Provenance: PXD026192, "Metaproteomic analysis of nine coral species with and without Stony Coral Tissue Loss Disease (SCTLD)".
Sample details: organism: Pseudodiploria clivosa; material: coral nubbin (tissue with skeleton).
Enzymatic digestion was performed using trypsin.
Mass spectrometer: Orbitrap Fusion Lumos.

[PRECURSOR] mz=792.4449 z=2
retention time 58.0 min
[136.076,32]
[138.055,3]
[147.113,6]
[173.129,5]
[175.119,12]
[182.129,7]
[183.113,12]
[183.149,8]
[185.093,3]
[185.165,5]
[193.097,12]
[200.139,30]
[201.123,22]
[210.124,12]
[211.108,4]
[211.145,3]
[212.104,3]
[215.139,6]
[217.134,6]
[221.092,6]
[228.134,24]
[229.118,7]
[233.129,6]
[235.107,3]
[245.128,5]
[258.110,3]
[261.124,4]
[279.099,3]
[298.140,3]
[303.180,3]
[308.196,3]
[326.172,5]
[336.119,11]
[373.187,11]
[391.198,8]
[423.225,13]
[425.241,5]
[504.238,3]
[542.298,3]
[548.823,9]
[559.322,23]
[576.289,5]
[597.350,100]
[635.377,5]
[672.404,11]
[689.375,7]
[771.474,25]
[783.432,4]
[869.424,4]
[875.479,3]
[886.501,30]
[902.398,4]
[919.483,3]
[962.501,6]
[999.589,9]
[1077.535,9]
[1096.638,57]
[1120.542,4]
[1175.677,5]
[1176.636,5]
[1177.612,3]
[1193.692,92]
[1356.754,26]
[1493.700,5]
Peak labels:
- 597.350: y11(2+)
- 1193.692: y11
- 1096.638: y10
- 136.076: imm(Y)
- 886.501: y8
- 200.139: a2
- 1356.754: y12
- 771.474: y7
- 228.134: b2
- 559.322: y5
- 201.123: SL internal
- 423.225: PPIN(deam) internal
- 210.124: b2-18
- 175.119: y1
- 183.113: SL-18 internal
- 373.187: b3-18
- 672.404: y6
- 999.589: y9
- 548.823: y10(2+)
- 391.198: b3
- 183.149: PI-28 internal
- 229.118: IN(deam) internal
- 233.129: YP-28 internal
- 425.241: PIN(deam)V internal
- 326.172: PIN(deam) internal
- 173.129: SL-28 internal
- 635.377: PPIN(deam)VL internal
- 245.128: y2-17
- 1175.677: y11-18
- 783.432: precursor-18(2+)
- 211.108: b2-17
- 261.124: YP internal
- 308.196: PPI internal
- 211.145: PI internal
- 185.093: PS internal
- 542.298: y5-17
Suggested sequence: QVYPPIN(deam)VLPSLSR, 99%
Modifications: deamidation on N7
Calculated mass: 1582.8719 Da
Precursor mass error: +2.1 ppm
Matched intensity: 82%
Bonds covered: 9 of 13
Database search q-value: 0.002